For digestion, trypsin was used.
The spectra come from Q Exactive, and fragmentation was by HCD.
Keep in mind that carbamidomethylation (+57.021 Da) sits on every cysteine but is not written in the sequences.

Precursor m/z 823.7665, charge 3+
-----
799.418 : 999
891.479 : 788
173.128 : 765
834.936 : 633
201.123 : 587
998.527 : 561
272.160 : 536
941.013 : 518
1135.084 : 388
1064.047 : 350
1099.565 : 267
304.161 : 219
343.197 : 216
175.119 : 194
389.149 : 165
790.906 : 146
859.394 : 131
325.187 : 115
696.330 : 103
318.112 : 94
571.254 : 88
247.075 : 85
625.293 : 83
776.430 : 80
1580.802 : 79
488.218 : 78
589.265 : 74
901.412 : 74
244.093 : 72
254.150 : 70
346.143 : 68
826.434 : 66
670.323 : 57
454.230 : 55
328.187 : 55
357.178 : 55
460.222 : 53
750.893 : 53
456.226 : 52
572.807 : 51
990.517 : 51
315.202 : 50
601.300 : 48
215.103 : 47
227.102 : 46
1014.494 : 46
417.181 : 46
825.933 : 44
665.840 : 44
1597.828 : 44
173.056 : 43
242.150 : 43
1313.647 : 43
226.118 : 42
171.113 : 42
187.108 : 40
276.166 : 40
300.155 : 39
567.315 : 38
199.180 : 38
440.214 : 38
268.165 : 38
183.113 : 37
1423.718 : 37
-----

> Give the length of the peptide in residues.
It contains 24 residues.

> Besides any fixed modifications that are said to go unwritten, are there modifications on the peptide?
No, nothing to report.

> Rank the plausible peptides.
1. TVAAMDVLAPGIGEIIGGSQREER, 99%

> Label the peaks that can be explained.
171.113 = int(VA); 173.128 = a2; 175.119 = y1; 183.113 = b2-H2O; 187.108 = int(DV-CO); 201.123 = b2; 215.103 = int(DV); 226.118 = int(APG); 242.150 = int(VAA); 247.075 = int(MD); 254.150 = b3-H2O; 268.165 = int(PGI); 272.160 = b3; 300.155 = int(IGE); 304.161 = y2; 315.202 = a4; 318.112 = int(AMD); 325.187 = b4-H2O; 328.187 = int(DVL); 343.197 = b4; 346.143 = int(MDV); 357.178 = int(GIGE); 389.149 = int(AAMD); 417.181 = int(AMDV); 454.230 = int(PGIGE); 456.226 = b5-H2O; 567.315 = int(PGIGEI); 571.254 = b6-H2O; 572.807 = y10++; 589.265 = b6; 665.840 = y12++; 670.323 = b7-H2O; 750.893 = y14++; 790.906 = y15-NH3++; 799.418 = y15++; 825.933 = y16-H2O++; 826.434 = y16-H2O++ iso1; 834.936 = y16++; 891.479 = y17++; 901.412 = y8-NH3; 941.013 = y18++; 998.527 = y19++; 1014.494 = y9-NH3; 1064.047 = y20++; 1099.565 = y21++; 1135.084 = y22++; 1313.647 = y12-NH3; 1580.802 = y15-NH3; 1597.828 = y15